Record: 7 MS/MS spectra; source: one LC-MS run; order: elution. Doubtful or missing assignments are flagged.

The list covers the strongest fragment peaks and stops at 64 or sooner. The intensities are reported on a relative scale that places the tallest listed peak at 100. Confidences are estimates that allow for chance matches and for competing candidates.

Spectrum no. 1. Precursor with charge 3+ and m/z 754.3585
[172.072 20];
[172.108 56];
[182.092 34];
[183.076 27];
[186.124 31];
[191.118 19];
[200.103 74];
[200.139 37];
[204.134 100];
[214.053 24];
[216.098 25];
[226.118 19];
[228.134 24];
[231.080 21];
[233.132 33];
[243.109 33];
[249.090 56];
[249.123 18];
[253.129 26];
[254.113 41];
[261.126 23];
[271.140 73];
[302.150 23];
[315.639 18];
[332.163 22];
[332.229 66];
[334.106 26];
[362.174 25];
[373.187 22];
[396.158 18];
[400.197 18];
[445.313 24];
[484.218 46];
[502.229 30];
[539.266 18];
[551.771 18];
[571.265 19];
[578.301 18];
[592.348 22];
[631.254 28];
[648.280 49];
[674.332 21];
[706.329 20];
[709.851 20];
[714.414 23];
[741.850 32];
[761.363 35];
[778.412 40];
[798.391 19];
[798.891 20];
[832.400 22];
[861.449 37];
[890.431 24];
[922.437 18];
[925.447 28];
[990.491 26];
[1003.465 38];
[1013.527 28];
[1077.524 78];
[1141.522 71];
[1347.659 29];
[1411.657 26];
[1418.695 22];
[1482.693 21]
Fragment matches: 204.13 -> y2 +GK | 332.23 -> y3 +K | 445.31 -> y4 +I | 925.45 -> y8 | 1141.52 -> y10 +SE | 571.27 -> y10^2 | 1411.66 -> y13 +GNV | 706.33 -> y13^2 | 1482.69 -> y14 +A | 741.85 -> y14^2 | 798.39 -> y15^2 +I | 922.44 -> y17^2 +TM(+15.99) | 200.10 -> b2 +QA | 271.14 -> b3 +A | 186.12 -> y2-18 | 890.43 -> y17-64^2 | 182.09 -> b2-18 | 183.08 -> b2-17 | 253.13 -> b3-18 | 254.11 -> b3-17 | 400.20 -> b4-18 | 502.23 -> b5-17 | 648.28 -> b6-18 | 761.36 -> b7-18 | 832.40 -> b8-18 | 1003.47 -> b10-18 | 172.11 -> a2 | 172.07 -> internal GN | 231.08 -> internal TM(+15.99)-18 | 233.13 -> internal M(+15.99)I-28 | 243.11 -> internal AGN | 249.09 -> internal TM(+15.99) | 249.12 -> internal FT | 261.13 -> internal M(+15.99)I | 332.16 -> internal M(+15.99)IA | 362.17 -> internal TM(+15.99)I | 396.16 -> internal FTM(+15.99) | 798.89 -> y15^2 13C
Leading candidate: QAAFTM(+15.99)IAGNVSEM(+31.99)GEMIKGK (low); or QAAFTM(+15.99)IAGNVSEMGEM(+31.99)IKGK (very low)
Too few site-determining ions to place the modification firmly.
From protein: Cytochrome c (VSAL_II0462, B6ER86)

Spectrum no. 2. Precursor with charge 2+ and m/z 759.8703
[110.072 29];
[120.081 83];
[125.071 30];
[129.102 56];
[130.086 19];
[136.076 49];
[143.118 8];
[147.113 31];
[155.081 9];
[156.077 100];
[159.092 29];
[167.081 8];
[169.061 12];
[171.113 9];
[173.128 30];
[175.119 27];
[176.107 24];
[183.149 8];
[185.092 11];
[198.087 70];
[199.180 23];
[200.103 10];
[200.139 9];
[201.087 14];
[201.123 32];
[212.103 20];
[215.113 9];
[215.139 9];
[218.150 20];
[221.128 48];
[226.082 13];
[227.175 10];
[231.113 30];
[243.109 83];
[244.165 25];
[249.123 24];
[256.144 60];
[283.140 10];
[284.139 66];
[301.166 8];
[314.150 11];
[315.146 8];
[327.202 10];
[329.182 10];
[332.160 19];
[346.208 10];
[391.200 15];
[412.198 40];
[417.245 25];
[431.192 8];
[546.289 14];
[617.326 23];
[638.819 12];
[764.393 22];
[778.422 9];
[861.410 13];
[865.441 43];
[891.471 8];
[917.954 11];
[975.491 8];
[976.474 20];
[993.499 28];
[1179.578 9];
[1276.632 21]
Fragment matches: 147.11 -> y1 +K | 218.15 -> y2 +A | 346.21 -> y3 +Q | 417.25 -> y4 +A | 546.29 -> y5 +E | 617.33 -> y6 +A | 764.39 -> y7 +F | 865.44 -> y8 +T | 993.50 -> y9 +Q | 1179.58 -> y10 +W | 1276.63 -> y11 +P | 638.82 -> y11^2 | 243.11 -> b2 +(+57.02)-AN | 129.10 -> y1-18 | 130.09 -> y1-17 | 200.14 -> y2-18 | 201.12 -> y2-17 | 329.18 -> y3-17 | 975.49 -> y9-18 | 976.47 -> y9-17 | 226.08 -> b2-17 | 215.11 -> a2 | 412.20 -> internal PWQ | 120.08 -> immonium F | 159.09 -> immonium W
Leading candidate: (+57.02)-ANPWQTFAEAQAK (moderate)

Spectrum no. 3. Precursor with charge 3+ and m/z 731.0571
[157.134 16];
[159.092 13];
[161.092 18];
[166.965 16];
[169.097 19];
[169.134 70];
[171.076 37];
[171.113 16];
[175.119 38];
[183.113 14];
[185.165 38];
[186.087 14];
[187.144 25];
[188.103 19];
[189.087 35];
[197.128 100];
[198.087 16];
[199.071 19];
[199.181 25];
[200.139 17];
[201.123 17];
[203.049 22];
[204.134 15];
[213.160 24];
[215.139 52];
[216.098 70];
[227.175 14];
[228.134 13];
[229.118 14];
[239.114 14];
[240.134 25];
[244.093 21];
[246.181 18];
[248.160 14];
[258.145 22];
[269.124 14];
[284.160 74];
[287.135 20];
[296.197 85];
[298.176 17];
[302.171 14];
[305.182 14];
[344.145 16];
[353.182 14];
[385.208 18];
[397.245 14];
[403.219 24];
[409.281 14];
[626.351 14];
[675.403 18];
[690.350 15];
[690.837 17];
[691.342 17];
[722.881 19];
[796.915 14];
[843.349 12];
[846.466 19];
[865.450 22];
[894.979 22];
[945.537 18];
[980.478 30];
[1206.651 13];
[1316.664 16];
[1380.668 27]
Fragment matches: 204.13 -> y1 +K(+57.02) | 305.18 -> y2 +T | 675.40 -> y5 +KEL | 1380.67 -> y11 | 690.84 -> y11^2 | 796.92 -> y13^2 +VI | 894.98 -> y15^2 +PV | 189.09 -> b2 +ST | 302.17 -> b3 +L | 403.22 -> b4 +T | 201.12 -> y3-17^2 | 1316.66 -> y11-64 | 171.08 -> b2-18 | 284.16 -> b3-18 | 385.21 -> b4-18 | 161.09 -> a2 | 296.20 -> internal PVV | 298.18 -> internal TPV | 397.25 -> internal TPVV | 409.28 -> internal PVVI | 691.34 -> y11^2 13C
Leading candidate: STLTPVVISNM(+15.99)DEIKELTK(+57.02) (very low); or STLTPVVISNM(+15.99)DEIK(+57.02)ELTK (very low)
Too few site-determining ions to place the modification firmly.

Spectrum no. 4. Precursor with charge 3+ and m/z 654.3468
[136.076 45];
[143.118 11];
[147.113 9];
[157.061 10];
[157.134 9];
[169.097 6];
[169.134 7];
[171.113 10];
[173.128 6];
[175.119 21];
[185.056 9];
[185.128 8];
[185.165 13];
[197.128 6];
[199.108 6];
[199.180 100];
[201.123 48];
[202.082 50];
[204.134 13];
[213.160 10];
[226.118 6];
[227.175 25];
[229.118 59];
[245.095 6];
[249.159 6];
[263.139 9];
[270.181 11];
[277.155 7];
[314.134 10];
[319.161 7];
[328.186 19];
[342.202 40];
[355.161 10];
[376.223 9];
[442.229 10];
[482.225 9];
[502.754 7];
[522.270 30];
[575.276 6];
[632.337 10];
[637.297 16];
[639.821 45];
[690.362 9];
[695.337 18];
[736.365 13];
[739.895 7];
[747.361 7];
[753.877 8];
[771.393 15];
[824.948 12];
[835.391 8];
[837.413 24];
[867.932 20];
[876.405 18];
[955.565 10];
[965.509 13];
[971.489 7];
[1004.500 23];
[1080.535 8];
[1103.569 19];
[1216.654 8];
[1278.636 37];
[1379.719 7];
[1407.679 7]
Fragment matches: 175.12 -> y1 +R | 226.12 -> y3^2 +LM(+31.99) | 522.27 -> y4 +A | 637.30 -> y5 +D | 736.37 -> y6 +V | 837.41 -> y7 +T | 965.51 -> y8 +K | 1080.54 -> y9 +D | 1278.64 -> y11 +PT | 639.82 -> y11^2 | 1407.68 -> y12 +E | 753.88 -> y13^2 +V | 867.93 -> y15^2 +DI | 227.18 -> b2 +LI | 342.20 -> b3 +D | 695.34 -> y12-18^2 | 199.18 -> a2 | 157.13 -> internal AL-28 | 171.11 -> internal PT-28 | 173.13 -> internal TV-28 | 185.13 -> internal AL | 185.17 -> internal IV-28 | 199.11 -> internal PT | 201.12 -> internal TV | 213.16 -> internal IV | 229.12 -> internal ID | 314.13 -> internal PTD | 328.19 -> internal DIV | 442.23 -> internal PTDK
Leading candidate: LIDIVEPTDKTVDALM(+31.99)R (high)
Chemical formula: C84H145N21O30S
From protein: Small ribosomal subunit protein uS10 (rpsJ, B6EPS4)
Residues whose order the peaks leave open: P7-T8, L15-M16

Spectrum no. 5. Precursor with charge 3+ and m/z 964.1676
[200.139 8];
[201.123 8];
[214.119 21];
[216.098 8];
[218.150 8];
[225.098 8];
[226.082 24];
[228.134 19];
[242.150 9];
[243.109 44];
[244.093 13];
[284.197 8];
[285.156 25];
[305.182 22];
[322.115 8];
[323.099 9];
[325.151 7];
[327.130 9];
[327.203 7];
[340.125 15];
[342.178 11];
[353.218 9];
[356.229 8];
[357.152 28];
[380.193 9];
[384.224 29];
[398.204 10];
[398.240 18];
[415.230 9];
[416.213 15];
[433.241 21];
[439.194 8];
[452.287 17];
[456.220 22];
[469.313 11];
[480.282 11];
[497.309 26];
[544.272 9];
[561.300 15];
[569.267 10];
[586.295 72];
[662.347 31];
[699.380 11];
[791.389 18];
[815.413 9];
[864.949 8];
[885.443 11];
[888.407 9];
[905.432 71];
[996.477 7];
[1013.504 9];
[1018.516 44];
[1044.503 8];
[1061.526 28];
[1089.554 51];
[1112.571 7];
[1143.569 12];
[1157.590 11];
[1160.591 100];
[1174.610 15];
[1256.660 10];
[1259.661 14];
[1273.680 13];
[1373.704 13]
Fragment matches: 218.15 -> y2 +AK | 305.18 -> y3 +S | 433.24 -> y4 +Q | 561.30 -> y5 +Q | 662.35 -> y6 +T | 791.39 -> y7 +Q(+0.98) | 905.43 -> y8 +N | 1018.52 -> y9 +I | 1089.55 -> y10 +A | 1160.59 -> y11 +A | 1259.66 -> y12 +V | 1373.70 -> y13 +N | 284.20 -> b3 +IGL | 398.24 -> b4 +N | 497.31 -> b5 +V | 1061.53 -> b10 | 1174.61 -> b11 +L | 1273.68 -> b12 +V | 200.14 -> y2-18 | 201.12 -> y2-17 | 415.23 -> y4-18 | 416.21 -> y4-17 | 544.27 -> y5-17 | 888.41 -> y8-17 | 1143.57 -> y11-17 | 480.28 -> b5-17 | 1044.50 -> b10-17 | 1157.59 -> b11-17 | 1256.66 -> b12-17 | 469.31 -> a5 | 214.12 -> internal NV | 216.10 -> internal NT | 228.13 -> internal LN | 242.15 -> internal VAA | 243.11 -> internal NQ | 244.09 -> internal NQ(+0.98) | 285.16 -> internal GLN | 327.20 -> internal LNV | 342.18 -> internal VNQ | 357.15 -> internal NQN | 384.22 -> internal GLNV | 456.22 -> internal VNQN
Leading candidate: IGLNVSNTFDLVNQNVAAINQ(+0.98)TQQSAK isolated at M+2 (high)
Chemical formula: C123H202N36O44
From protein: Methyl-accepting chemotaxis protein (VSAL_I1636, B6EMD7)
Residues whose order the peaks leave open: I1-L3, S6-D10, N13-Q14, A26-K27

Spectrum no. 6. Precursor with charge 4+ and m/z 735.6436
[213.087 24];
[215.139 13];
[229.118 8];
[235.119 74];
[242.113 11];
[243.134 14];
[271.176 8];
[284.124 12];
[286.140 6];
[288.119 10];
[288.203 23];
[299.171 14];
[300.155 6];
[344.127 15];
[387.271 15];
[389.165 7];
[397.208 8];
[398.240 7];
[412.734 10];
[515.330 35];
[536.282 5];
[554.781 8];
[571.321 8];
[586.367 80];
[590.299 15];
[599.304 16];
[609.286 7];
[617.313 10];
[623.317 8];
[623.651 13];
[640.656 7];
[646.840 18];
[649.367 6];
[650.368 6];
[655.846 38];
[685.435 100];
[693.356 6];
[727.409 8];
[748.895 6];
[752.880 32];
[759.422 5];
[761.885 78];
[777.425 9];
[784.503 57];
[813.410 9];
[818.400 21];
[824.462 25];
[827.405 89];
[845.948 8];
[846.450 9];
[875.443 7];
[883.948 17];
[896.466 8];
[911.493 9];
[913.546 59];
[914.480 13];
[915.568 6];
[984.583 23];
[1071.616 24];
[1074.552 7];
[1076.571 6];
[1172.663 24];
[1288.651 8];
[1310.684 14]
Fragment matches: 288.20 -> y2 +IR | 387.27 -> y3 +V | 515.33 -> y4 +Q | 586.37 -> y5 +A | 685.44 -> y6 +V | 784.50 -> y7 +V | 913.55 -> y8 +E | 984.58 -> y9 +A | 1071.62 -> y10 +S | 1172.66 -> y11 +T | 235.12 -> b2 +HP | 777.43 -> b7 | 914.48 -> b8 +H | 599.30 -> b11^2 +PDA | 1310.68 -> b12 +L | 655.85 -> b12^2 | 761.89 -> b14^2 +PD | 827.41 -> b15^2 +M | 883.95 -> b16^2 +I | 623.32 -> b17^3 +T | 271.18 -> y2-17 | 896.47 -> b8-18 | 554.78 -> b10-18^2 | 590.30 -> b11-18^2 | 646.84 -> b12-18^2 | 752.88 -> b14-18^2 | 818.40 -> b15-18^2 | 213.09 -> internal PD | 215.14 -> internal IT | 229.12 -> internal EV | 284.12 -> internal PDA | 288.12 -> internal SAE | 299.17 -> internal VAQ | 300.16 -> internal DAL | 344.13 -> internal PDM | 389.17 -> internal TSAE | 397.21 -> internal PDAL | 398.24 -> internal VVAQ | 609.29 -> internal PDALPD | 623.65 -> b17^3 13C
Leading candidate: HPTQLSLHPDALPDMITSAEVVAQVIR isolated at M+1 (very high)
Chemical formula: C129H212N36O40S
From protein: Histidine ammonia-lyase (hutH, B6ERX8)
Residues whose order the peaks leave open: H1-P2, T3-L7, P9-A11, P13-D14, I26-R27

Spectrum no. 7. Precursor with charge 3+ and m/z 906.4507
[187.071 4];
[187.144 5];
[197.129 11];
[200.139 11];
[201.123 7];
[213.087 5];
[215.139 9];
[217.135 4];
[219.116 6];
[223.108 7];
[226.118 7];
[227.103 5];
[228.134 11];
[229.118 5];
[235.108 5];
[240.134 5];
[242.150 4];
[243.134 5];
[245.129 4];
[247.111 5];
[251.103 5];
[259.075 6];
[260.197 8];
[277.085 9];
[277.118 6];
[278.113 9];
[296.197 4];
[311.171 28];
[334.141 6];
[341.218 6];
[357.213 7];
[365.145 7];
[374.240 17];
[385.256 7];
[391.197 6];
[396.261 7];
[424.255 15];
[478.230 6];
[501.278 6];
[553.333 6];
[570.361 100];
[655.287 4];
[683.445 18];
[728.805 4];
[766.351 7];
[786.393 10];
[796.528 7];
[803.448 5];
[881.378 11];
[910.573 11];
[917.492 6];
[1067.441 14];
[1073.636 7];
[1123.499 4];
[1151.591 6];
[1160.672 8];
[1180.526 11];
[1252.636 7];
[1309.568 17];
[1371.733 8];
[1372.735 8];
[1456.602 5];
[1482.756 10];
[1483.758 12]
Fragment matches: 260.20 -> y2 +LK | 374.24 -> y3 +N | 570.36 -> y5 +PV | 683.45 -> y6 +I | 796.53 -> y7 +L | 910.57 -> y8 +N | 1073.64 -> y9 +Y | 1160.67 -> y10 +S | 187.07 -> b2 +AD | 334.14 -> b3 +F | 766.35 -> b6 +EFR | 881.38 -> b7 +N(+0.98) | 1067.44 -> b9 +GE | 1180.53 -> b10 +L | 1309.57 -> b11 +E | 655.29 -> b11^2 | 1456.60 -> b12 +M(+15.99) | 728.81 -> b12^2 | 357.21 -> y3-17 | 553.33 -> y5-17 | 197.13 -> internal PV | 200.14 -> internal NL-28 | 215.14 -> internal EL-28 | 219.12 -> internal M(+15.99)V-28 | 223.11 -> internal SY-28 | 228.13 -> internal NL | 243.13 -> internal EL | 247.11 -> internal M(+15.99)V | 251.10 -> internal SY | 259.08 -> internal EM(+15.99)-18 | 277.09 -> internal EM(+15.99) | 277.12 -> internal FE | 278.11 -> internal YN | 311.17 -> internal PVN | 341.22 -> internal NLI | 365.15 -> internal SYN | 391.20 -> internal YNL | 424.26 -> internal IPVN | 478.23 -> internal SYNL
Leading candidate: ADFEFRN(+0.98)GELEM(+15.99)VSYNLIPVNLK isolated at M+2 (high)
Chemical formula: C122H187N29O39S
From protein: 5'-nucleotidase (nutA, B6EHI5)
Residues whose order the peaks leave open: A1-D2, E4-R6, G8-E9, P19-V20, L22-K23

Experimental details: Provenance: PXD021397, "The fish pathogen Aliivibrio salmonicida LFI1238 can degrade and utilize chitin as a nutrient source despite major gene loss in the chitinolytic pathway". The sample originates from Aliivibrio salmonicida LFI1238. The study tests whether the fish pathogen Aliivibrio salmonicida LFI1238 can degrade and use chitin despite gene decay in its chitinolytic pathway. Proteomics was done on cultures grown on beta-chitin as the sole carbon source, split into supernatant, cell pellet and substrate-bound fractions, to detect the chitinase and lytic polysaccharide monooxygenases. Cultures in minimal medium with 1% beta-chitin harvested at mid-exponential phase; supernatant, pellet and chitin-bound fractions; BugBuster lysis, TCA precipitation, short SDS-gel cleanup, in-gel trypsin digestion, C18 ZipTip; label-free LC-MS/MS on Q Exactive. Conditions of this sample: strain: LFI1238; medium: minimal medium with 1% beta-chitin as sole carbon source; time: mid-exponential phase. The sample was digested using trypsin. Spectra were acquired by HCD fragmentation; the instrument was Q Exactive.